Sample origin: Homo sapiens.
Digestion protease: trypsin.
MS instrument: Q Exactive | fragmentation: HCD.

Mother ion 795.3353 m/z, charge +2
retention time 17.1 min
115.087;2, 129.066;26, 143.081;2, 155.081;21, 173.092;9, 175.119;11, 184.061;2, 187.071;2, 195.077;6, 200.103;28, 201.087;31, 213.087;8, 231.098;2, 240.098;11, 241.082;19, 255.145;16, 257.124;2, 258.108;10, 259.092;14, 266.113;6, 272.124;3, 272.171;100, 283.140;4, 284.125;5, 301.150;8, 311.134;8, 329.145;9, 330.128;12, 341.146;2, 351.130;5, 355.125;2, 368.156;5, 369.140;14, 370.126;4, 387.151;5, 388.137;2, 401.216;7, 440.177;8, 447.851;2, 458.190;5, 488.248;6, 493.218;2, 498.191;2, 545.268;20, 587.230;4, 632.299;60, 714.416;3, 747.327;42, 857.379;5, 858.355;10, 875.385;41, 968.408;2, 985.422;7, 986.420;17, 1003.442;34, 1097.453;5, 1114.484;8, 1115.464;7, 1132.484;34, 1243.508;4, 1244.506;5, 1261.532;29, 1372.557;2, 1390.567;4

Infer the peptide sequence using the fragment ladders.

The precursor's neutral mass is 1588.656 Da, given m/z 795.3353 and charge 2+.

The y ladder begins at 19.018 (water plus a proton) and is read from the C-terminus:
y1 175.119: +156.101 = R
y2 272.171: +97.052 = P
y3 401.216: +129.045 = E
y4 488.248: +87.032 = S
y5 545.268: +57.020 = G
y6 632.299: +87.031 = S
y7 747.327: +115.028 = D
y8 875.385: +128.058 = Q
y9 1003.442: +128.057 = Q
y10 1132.484: +129.042 = E
y11 1261.532: +129.048 = E
y12 1390.567: +129.035 = E
From the final y ion to the full peptide (MH+): 199.10 = a gap, perhaps A + Q

b series, read from the N-terminus, starting from a proton (1.007):
b 129.066: +128.059 = a gap, perhaps Q, or A + G
b 200.103: +71.037 = A
b 329.145: +129.042 = E
b 458.190: +129.045 = E
b 587.230: +129.040 = E

Result: [128.059 Da]AEEEQQDSGSEPR, incomplete where a mass is shown.

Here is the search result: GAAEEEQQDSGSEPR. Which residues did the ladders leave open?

Gap 128.059 -> GA (128.059)
Total: 1588.660 Da calculated, 1588.656 Da from the precursor.

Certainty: confident, 99%
Fragment ions: y2 = 272.171; y6 = 632.299; y7 = 747.327; y8 = 875.385; y10 = 1132.484; y9 = 1003.442; int. AE = 201.087; y11 = 1261.532; b3 = 200.103; b2 = 129.066; y5 = 545.268; int. EE-H2O = 241.082; y9-NH3 = 986.420; y2-NH3 = 255.145; int. EE = 259.092; int. EEQ-H2O = 369.140; int. AEE = 330.128; y1 = 175.119; int. EQ-H2O = 240.098; int. EQ = 258.108; y8-NH3 = 858.355; int. AE-CO = 173.092; b4 = 329.145; y10-H2O = 1114.484; b4-H2O = 311.134; a4 = 301.150; b5-H2O = 440.177; y10-NH3 = 1115.464; y3 = 401.216; y4 = 488.248; y8-H2O = 857.379; b5 = 458.190; int. EEQ = 387.151; y11-NH3 = 1244.506; b6 = 587.230; y11-H2O = 1243.508; int. EEE-H2O = 370.126; y12 = 1390.567; int. AAE = 272.124; int. AA = 143.081; int. QQ = 257.124; int. EE-CO = 231.098; int. EEE = 388.137; y9-H2O(2+) = 493.218; y12-H2O = 1372.557; int. AA-CO = 115.087